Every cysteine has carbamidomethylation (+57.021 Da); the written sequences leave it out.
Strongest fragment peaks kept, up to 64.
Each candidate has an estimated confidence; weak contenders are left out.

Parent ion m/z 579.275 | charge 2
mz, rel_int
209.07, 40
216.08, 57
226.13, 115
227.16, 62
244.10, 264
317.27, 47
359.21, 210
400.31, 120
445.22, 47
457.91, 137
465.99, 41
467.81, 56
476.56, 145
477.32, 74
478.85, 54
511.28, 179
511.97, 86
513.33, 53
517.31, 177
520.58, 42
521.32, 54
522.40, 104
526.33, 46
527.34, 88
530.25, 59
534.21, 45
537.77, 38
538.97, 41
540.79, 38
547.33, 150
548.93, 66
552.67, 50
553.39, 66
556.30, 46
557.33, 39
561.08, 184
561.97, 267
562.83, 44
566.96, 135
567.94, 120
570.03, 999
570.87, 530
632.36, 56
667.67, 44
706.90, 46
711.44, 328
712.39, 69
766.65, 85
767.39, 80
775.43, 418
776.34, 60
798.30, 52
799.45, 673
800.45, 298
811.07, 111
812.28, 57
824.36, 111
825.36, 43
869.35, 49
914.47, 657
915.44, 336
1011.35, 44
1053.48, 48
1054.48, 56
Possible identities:
* NEDPEQQGLK	confident, 99%
Modifications: none; Chemical formula: C47H76N14O20; Monoisotopic mass: 1156.5360 Da; Explained intensity: 48%; Cleavages seen: 6 of 9; Measured neutral mass: 1156.535 Da
Identified fragments: y3 (317.27) | y4 (445.22) | y7 (799.45) | y7^2 (400.31) | y8 (914.47) | y8^2 (457.91) | y9^2 (522.40) | b2 (244.10) | b3 (359.21) | b9 (1011.35) | y5-NH3 (556.30) | b2-H2O (226.13) | b7-NH3 (824.36) | a2 (216.08) | prec-H2O^2 (570.03) | y7 13C (800.45) | b7-NH3 13C (825.36) | y8 13C (915.44)

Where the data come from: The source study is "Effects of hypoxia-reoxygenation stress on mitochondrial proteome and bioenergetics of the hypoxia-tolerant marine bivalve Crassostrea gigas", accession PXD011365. Sample source (organism): Magallana gigas. Sample details: material: gill mitochondria; extract: phosphoprotein-enriched mitochondrial proteins. Peptides were produced with trypsin as the protease. Fragment masses are of low resolution, good to about 0.5 m/z.